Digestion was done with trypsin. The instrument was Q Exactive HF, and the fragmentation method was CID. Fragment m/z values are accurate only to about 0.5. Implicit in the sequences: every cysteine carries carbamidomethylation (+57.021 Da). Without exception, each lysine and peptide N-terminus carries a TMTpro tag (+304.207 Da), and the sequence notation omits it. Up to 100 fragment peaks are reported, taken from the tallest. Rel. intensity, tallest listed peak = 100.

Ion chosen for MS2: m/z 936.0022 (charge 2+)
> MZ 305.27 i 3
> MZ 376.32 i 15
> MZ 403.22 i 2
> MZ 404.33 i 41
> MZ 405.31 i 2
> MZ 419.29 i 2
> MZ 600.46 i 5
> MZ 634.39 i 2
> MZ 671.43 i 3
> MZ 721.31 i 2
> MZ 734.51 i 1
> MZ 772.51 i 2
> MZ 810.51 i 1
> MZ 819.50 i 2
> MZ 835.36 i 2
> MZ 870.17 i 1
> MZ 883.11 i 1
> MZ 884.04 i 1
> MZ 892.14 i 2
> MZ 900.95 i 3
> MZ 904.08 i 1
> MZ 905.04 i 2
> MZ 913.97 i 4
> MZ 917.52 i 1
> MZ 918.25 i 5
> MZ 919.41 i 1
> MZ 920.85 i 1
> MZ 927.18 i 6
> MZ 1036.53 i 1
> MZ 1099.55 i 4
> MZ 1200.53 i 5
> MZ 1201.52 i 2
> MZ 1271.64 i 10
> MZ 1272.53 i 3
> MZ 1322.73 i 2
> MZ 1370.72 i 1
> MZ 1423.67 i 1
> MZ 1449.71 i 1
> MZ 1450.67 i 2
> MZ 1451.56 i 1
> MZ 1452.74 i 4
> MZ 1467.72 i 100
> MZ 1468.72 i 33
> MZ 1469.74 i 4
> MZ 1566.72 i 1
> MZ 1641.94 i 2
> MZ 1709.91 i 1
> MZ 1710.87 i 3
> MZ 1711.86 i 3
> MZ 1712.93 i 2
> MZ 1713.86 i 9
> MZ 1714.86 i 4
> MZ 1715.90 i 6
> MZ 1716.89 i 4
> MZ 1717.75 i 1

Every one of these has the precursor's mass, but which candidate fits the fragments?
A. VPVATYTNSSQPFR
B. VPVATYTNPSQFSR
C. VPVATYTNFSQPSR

Best fit: A
Number of matched b and y ions: 16 for A, 13 for B and 13 for C.

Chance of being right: 0.99
Assignments: 1467.72 (y13); 404.33 (b1); 1468.72 (y13 M+1); 376.32 (a1); 1271.64 (y11); 927.18 (prec-H2O 2+); 1200.53 (y10); 600.46 (b3); 1099.55 (y9); 1452.74 (b11); 305.27 (y2-NH3); 1272.53 (y11 M+1); 671.43 (b4); 419.29 (y3); 1201.52 (y10 M+1); 835.36 (y7); 405.31 (b1 M+1); 772.51 (b5); 634.39 (y5); 917.52 (b6-H2O); 1449.71 (y13-H2O)